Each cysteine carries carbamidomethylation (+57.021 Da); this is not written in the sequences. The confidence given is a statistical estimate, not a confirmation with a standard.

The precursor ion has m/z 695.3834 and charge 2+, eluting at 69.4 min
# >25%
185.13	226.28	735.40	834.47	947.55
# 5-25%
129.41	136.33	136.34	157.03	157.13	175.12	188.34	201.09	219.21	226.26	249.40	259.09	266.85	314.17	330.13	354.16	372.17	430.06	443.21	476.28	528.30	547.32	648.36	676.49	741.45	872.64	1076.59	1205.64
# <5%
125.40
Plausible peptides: {"LAEELVSTATTVR": "near certain"}
PTMs: none
Monoisotopic mass: 1388.7511 Da
Error: +0.8 ppm
Intensity explained: 72%
Backbone bonds with an ion: 9 of 12
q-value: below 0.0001
Species: Chlamydomonas reinhardtii
Neutral mass: 1388.752 Da
Order taken from the database: L1-A2, T10-V12
Assignments: 175.12 is y1, 476.28 is y4, 547.32 is y5, 648.36 is y6, 735.40 is y7, 834.47 is y8, 947.55 is y9, 1076.59 is y10, 1205.64 is y11, 185.13 is b2, 314.17 is b3, 443.21 is b4, 157.13 is a2, 201.09 is int(AE), 259.09 is int(EE), 330.13 is int(AEE), 354.16 is int(EEL-H2O), 372.17 is int(EEL)

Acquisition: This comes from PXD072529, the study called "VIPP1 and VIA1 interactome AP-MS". The study covers Synechocystis sp. PCC 6803 and Chlamydomonas reinhardtii. Proteins were cut into peptides with trypsin. The technique used to fragment the peptides was HCD.